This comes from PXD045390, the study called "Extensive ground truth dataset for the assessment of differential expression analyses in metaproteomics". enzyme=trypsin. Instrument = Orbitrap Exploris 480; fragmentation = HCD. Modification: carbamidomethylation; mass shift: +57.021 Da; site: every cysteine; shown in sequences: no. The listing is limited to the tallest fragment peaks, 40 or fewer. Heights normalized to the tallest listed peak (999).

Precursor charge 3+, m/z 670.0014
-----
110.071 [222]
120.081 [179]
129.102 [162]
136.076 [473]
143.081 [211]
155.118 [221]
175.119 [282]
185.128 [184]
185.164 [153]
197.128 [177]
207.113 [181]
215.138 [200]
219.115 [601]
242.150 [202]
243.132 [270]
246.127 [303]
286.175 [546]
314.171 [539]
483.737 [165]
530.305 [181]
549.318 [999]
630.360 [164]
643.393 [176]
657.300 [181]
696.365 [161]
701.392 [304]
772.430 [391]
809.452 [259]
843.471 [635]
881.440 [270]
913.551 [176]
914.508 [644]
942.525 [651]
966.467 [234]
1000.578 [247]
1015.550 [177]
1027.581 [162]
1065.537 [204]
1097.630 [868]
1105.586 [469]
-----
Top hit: M(+15.99)VGADYHIYPTDLVLER 90%
Mods: oxidation on M1
Molecular formula: C90H138N22O28S
Calculated monoisotopic mass: 2006.9772 Da
Precursor mass error: +2.6 ppm
Share of listed intensity explained: 23%
Bonds covered: 4 of 16
Neutral mass: 2006.982 Da
Peak labels:
ion	m/z
y1	175.119
y8	942.525
y9	1105.586
y15^2	881.440
a2	219.115
imm H	110.071
imm Y	136.076
Another precursor seems to contribute: LEALAAAALAEAAR [z=2] - b2 243.132, b3 314.171, y6 630.360, y7 701.392, y8 772.430, y9 843.471, y10 914.508